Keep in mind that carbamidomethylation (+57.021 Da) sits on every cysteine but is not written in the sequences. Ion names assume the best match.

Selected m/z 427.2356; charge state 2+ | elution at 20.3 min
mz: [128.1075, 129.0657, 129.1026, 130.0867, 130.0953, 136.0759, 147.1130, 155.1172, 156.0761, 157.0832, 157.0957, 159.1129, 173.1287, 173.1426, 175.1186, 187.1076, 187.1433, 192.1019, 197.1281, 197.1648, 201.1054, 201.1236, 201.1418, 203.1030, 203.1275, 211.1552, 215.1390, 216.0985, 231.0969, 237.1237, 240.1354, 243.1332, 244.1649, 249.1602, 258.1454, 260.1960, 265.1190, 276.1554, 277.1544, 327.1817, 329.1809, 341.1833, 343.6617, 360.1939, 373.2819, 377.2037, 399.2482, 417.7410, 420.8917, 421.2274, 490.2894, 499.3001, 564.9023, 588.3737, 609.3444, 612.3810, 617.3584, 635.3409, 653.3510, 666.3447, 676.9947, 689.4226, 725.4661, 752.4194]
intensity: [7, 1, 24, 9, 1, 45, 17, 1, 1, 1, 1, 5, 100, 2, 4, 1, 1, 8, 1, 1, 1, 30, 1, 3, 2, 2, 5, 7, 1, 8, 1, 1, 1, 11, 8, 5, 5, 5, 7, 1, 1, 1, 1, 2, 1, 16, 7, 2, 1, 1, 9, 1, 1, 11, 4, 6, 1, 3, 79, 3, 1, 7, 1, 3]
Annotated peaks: 147.11 (y1 +K); 276.16 (y2 +E); 377.20 (y3 +T); 490.29 (y4 +L); 653.35 (y5 +Y); 327.18 (y5²⁺); 752.42 (y6 +V); 201.12 (b2 +TV); 129.10 (y1-H2O); 130.09 (y1-NH3); 258.15 (y2-H2O); 635.34 (y5-H2O); 173.13 (a2); 187.14 (int. LT-CO); 197.13 (int. LT-H2O); 203.10 (int. TE-CO); 215.14 (int. LT); 231.10 (int. TE); 249.16 (int. YL-CO); 277.15 (int. YL); 136.08 (immonium Y)
Putative IDs: {"TVYLTEK": 0.99}
PTMs: none | Chemical formula: C39H64N8O13 | Theoretical neutral mass: 852.4593 Da | Intensity explained: 75% | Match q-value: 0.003 | Source protein: LIM-type zinc finger-containing protein (DDB_G0290575, Q54FV6) | Order not fixed by the main ion series: none

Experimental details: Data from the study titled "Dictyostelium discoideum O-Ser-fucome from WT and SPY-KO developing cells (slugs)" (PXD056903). Sample organism: Dictyostelium discoideum. Experimental condition: strain: AX3; genotype: wild type; treatment: immunoprecipitation with anti-O-Ser-fucose antibody; extract: anti-FOS immunoprecipitate. The proteins were cleaved with trypsin. Instrument: Q Exactive Plus; fragmentation: HCD.